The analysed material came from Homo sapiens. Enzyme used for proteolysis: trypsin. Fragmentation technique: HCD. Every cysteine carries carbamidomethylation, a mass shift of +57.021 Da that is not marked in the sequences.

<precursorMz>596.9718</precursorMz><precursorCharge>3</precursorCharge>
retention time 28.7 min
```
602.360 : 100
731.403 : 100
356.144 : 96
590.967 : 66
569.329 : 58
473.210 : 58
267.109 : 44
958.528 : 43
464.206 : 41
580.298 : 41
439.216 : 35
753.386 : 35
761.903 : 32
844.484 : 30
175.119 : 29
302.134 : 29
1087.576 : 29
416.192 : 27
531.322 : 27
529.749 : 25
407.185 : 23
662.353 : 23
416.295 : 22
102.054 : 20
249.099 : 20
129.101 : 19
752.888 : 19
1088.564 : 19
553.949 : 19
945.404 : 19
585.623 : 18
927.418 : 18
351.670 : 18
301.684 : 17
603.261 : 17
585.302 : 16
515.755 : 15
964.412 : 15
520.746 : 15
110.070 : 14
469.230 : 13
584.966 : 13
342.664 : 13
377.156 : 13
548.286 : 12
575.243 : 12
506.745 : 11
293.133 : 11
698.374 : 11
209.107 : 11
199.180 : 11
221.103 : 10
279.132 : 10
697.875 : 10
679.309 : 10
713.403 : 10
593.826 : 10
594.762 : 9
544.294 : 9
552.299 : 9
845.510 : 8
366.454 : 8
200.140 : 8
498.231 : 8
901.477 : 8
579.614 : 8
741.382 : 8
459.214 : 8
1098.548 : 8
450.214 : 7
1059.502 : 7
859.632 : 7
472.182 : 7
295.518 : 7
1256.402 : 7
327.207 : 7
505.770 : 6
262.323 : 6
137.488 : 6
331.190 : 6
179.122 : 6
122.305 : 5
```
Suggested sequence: EHQAHVENLEADIKR, probability 99%
Modifications: none | Monoisotopic mass: 1787.8915 Da | Explained intensity: 63% | Backbone bonds with an ion: 12 of 14 | Source protein: Golgin subfamily A member 4 (GOLGA4, Q13439) | Taxon: Homo sapiens | Precursor neutral mass: 1787.894 Da | Stretches of unproven order: E1-H2, I13-K14
Assigned peaks: 602.360 is y5+, 731.403 is y6+, 590.967 is p-H2O+++, 473.210 is b8++, 267.109 is b2+, 958.528 is y8+, 464.206 is b8-H2O++, 753.386 is y13-NH3++, 761.903 is y13++, 844.484 is y7+, 175.119 is y1+, 302.134 is b5++, 1087.576 is y9+, 416.192 is b7++, 531.322 is y4+, 529.749 is b9++, 407.185 is b7-H2O++, 662.353 is y11++, 416.295 is y3+, 102.054 is a1+, 249.099 is b2-H2O+, 752.888 is y13-H2O++, 945.404 is b8+, 927.418 is b8-H2O+, 351.670 is b6++, 301.684 is y5++, 603.261 is b5+, 585.302 is y10-NH3++, 520.746 is b9-H2O++, 110.070 is imm(H), 342.664 is b6-H2O++, 377.156 is b3-H2O+, 293.133 is b5-H2O++, 698.374 is y12++ M+1, 697.875 is y12++, 713.403 is y6-H2O+, 593.826 is y10++, 544.294 is y9++, 200.140 is y3-NH3++